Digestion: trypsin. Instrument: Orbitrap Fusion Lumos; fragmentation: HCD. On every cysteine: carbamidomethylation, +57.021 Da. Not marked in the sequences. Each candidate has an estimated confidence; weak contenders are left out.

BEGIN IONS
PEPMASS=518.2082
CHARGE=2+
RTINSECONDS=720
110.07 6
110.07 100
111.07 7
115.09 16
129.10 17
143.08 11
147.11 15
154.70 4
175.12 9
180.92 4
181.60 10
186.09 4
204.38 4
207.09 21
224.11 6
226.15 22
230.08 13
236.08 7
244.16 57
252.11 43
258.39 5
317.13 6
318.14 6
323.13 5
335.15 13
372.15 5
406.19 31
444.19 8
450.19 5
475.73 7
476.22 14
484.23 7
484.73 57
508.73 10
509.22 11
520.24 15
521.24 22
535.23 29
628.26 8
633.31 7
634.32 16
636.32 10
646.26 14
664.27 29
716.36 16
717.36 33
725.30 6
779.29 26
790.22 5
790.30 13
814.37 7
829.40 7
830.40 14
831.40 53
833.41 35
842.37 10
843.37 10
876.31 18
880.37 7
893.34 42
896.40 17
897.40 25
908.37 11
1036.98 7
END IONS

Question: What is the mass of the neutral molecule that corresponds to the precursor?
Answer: First m/z − 1.00728, then × 2: 1034.402 Da.

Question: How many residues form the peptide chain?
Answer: 9 residues.

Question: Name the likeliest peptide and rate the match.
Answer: AANDEEACR
Reliability: high, 99%

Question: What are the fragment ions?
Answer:
- 175.12: y1 +R
- 335.15: y2 +C
- 406.19: y3 +A
- 535.23: y4 +E
- 664.27: y5 +E
- 779.29: y6 +D
- 893.34: y7 +N
- 143.08: b2 +AA
- 372.15: b4 +ND
- 646.26: y5-H2O
- 876.31: y7-NH3
- 115.09: a2

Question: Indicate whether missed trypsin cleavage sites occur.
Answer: Missed sites: 0.

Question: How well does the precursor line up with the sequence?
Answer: From the calculated m/z, 518.2116, an error of -6.6 ppm follows.